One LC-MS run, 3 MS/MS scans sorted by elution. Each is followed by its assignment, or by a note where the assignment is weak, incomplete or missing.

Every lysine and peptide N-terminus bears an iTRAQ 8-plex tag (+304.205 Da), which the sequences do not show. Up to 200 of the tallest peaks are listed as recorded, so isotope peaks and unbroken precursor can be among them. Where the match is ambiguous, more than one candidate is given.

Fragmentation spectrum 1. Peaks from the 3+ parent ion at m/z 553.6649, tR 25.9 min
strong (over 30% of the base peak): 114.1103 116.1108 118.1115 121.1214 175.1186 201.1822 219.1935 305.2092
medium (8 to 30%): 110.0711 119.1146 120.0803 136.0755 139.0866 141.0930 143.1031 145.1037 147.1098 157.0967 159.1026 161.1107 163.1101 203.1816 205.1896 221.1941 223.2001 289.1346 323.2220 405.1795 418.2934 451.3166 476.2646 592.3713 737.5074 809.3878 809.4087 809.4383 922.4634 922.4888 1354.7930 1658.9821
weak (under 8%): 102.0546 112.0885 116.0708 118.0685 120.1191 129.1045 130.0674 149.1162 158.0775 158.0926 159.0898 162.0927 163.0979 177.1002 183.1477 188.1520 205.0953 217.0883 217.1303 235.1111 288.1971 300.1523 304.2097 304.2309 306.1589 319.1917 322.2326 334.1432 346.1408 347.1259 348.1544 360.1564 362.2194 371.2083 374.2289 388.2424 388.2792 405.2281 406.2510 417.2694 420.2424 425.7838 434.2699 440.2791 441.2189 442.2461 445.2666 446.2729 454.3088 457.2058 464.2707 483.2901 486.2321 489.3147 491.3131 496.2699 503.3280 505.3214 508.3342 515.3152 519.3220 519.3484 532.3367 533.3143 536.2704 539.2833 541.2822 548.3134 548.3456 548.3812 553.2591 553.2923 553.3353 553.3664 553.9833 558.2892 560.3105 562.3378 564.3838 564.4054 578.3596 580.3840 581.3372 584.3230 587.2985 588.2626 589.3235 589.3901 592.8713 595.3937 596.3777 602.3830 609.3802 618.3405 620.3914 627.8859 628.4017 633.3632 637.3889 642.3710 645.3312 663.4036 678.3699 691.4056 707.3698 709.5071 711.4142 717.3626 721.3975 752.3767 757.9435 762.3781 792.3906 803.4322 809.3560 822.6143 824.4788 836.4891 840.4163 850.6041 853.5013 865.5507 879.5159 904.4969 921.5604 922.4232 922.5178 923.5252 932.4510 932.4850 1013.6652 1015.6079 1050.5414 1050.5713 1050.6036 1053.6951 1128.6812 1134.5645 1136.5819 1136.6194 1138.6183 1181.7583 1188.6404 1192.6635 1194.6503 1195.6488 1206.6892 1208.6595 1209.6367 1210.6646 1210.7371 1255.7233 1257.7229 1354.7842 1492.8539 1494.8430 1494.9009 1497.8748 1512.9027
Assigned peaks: 175.12 is y1 | 306.16 is y2 | 405.23 is y3 | 476.26 is y4 | 752.38 is y6 | 809.39 is y7 | 922.49 is y8 | 737.51 is b1 | 850.60 is b2 | 454.31 is b3 2+ | 592.37 is b5 2+ | 627.89 is b6 2+ | 158.09 is y1-NH3 | 289.13 is y2-NH3 | 587.30 is y5-H2O | 709.51 is a1 | 822.61 is a2 | 1658.98 is precursor | 102.05 is imm(E) | 114.11 is tag reporter | 116.11 is tag reporter | 118.11 is tag reporter | 119.11 is tag reporter | 120.12 is tag reporter | 121.12 is tag reporter | 592.87 is b5 2+ isotope
Suggested sequence: KIGFEAVMR, 0.99

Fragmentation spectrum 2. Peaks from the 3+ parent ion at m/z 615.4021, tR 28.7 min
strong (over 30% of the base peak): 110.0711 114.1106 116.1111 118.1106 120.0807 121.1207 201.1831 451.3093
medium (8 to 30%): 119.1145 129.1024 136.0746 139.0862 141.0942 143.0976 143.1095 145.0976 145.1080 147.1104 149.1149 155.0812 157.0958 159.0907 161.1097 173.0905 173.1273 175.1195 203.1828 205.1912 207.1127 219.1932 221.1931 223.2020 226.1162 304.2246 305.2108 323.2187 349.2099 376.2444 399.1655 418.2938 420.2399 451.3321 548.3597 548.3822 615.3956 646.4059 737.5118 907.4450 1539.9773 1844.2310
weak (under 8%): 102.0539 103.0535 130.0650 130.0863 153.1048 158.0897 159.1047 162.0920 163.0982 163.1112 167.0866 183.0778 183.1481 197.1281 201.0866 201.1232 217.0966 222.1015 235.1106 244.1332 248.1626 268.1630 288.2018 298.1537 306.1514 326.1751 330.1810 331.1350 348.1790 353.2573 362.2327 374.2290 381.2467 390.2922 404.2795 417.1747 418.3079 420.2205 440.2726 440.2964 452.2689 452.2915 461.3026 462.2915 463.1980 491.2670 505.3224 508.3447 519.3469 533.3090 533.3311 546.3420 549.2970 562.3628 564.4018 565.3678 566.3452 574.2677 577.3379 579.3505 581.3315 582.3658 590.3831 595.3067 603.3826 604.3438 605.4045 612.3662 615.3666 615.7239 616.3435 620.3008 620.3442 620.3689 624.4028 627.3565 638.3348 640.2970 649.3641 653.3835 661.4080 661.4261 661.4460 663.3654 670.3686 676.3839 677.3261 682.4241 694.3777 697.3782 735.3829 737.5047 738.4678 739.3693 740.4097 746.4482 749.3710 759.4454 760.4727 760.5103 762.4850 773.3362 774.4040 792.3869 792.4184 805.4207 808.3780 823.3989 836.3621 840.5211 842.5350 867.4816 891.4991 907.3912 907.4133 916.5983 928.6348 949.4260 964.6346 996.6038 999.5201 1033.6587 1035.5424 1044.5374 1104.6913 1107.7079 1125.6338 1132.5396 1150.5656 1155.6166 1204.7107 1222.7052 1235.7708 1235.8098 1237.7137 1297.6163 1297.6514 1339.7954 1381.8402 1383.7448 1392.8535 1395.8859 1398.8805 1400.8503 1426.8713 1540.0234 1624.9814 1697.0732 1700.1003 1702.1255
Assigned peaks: 451.31 is y1 | 661.45 is y3 | 418.29 is b1 | 519.35 is b2 | 590.38 is b3 | 661.41 is b4 | 760.47 is b5 | 916.60 is b6 | 996.60 is b7-NH3 | 305.21 is cleaved tag | 114.11 is tag reporter | 116.11 is tag reporter | 118.11 is tag reporter | 119.11 is tag reporter | 121.12 is tag reporter
Suggested sequence: LTAAVRPLGLPK, 0.85

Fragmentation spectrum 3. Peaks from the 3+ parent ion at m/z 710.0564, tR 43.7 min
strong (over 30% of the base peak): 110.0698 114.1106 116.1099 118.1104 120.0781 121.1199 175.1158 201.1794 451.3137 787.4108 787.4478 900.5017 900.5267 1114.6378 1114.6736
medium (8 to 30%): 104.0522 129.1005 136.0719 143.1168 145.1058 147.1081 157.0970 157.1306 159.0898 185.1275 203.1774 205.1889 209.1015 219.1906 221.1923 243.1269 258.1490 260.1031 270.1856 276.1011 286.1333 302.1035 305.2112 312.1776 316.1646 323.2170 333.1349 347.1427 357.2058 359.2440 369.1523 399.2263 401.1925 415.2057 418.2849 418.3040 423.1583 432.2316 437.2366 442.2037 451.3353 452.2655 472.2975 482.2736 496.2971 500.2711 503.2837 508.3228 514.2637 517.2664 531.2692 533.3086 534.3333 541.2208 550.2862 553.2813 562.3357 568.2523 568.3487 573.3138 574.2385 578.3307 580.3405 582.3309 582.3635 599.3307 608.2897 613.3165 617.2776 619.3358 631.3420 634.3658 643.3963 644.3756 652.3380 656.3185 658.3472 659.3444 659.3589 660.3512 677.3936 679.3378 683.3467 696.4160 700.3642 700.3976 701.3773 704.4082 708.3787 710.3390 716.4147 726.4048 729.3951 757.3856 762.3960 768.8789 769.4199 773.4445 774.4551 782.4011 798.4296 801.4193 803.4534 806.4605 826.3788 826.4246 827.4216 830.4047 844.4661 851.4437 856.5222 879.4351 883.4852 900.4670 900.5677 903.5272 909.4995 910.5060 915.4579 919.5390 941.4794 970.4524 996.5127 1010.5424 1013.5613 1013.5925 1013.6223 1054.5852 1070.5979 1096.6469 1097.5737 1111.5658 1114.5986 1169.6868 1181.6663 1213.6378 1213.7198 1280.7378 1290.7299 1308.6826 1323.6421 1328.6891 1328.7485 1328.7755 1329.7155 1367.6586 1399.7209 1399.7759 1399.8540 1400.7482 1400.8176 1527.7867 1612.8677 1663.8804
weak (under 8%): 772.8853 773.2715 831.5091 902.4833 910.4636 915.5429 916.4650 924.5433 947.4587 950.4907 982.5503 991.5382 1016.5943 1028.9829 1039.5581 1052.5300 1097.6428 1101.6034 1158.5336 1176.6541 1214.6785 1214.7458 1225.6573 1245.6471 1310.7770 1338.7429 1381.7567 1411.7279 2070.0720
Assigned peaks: 451.31 is y1 | 582.36 is y2 | 729.40 is y3 | 915.46 is y5 | 1111.57 is y7 | 726.40 is y10 2+ | 1114.64 is b6 | 1213.72 is b7 | 1399.78 is b9 | 996.51 is y6-H2O | 659.36 is b2-H2O | 787.41 is b3-H2O | 900.50 is b4-H2O | 1096.65 is b6-H2O | 1381.76 is b9-H2O | 104.05 is imm(M) | 159.09 is imm(W) | 305.21 is cleaved tag | 114.11 is tag reporter | 116.11 is tag reporter | 118.11 is tag reporter | 121.12 is tag reporter | 916.47 is y5 isotope | 1097.64 is b6-H2O isotope
Suggested sequence: WWQLVPVEGM[+15.9949]MK, 0.45; alternatively WWQLVPVEGMM[+15.9949]K, 0.35
Localization is not certain.

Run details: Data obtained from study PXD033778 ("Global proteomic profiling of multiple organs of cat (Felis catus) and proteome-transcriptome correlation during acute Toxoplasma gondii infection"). Taxonomy: Felis catus. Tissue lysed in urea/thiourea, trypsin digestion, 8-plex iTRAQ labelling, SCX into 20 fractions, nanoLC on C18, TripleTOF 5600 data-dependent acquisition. Proteolysis was carried out with trypsin. Spectra were acquired on TripleTOF 5600.